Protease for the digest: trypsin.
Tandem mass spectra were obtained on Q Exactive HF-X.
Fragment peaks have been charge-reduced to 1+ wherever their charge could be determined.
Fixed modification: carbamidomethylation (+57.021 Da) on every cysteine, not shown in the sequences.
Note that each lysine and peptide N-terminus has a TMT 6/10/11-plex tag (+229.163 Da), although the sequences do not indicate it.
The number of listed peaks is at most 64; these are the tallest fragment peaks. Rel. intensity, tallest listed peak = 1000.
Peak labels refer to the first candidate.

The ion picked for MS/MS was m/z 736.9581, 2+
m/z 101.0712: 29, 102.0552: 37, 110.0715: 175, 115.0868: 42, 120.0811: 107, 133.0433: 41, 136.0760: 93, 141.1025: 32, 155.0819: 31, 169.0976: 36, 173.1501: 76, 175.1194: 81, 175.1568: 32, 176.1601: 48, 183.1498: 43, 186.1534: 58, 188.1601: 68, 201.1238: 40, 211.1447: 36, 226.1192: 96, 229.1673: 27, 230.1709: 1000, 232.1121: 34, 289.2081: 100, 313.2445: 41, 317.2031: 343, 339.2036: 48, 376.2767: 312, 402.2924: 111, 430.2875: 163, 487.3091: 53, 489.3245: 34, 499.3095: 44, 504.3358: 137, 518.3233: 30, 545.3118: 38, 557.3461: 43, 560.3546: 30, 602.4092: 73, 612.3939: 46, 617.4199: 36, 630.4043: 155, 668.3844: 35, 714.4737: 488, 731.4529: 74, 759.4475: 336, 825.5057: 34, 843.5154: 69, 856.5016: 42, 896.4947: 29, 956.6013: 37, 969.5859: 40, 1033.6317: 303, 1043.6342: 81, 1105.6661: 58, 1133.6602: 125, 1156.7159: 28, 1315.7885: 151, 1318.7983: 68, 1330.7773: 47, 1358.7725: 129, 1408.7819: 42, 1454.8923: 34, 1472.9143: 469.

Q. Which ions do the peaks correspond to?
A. 376.2767 y1 | 504.3358 y2 | 617.4199 y3 | 714.4737 y4 | 843.5154 y5 | 956.6013 y6 | 1043.6342 y7 | 1156.7159 y8 | 317.2031 b1 | 430.2875 b2 | 630.4043 b4 | 759.4475 b5 | 856.5016 b6 | 969.5859 b7 | 487.3091 y2-NH3 | 825.5057 y5-H2O | 499.3095 b3-H2O | 612.3939 b4-H2O | 289.2081 a1 | 402.2924 a2 | 489.3245 a3 | 602.4092 a4 | 731.4529 a5 | 1472.9143 precursor | 339.2036 PLQ internal | 101.0712 imm(Q) | 102.0552 imm(E) | 230.1709 whole tag

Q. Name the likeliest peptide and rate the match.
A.
1. SISLEPLQK - 99%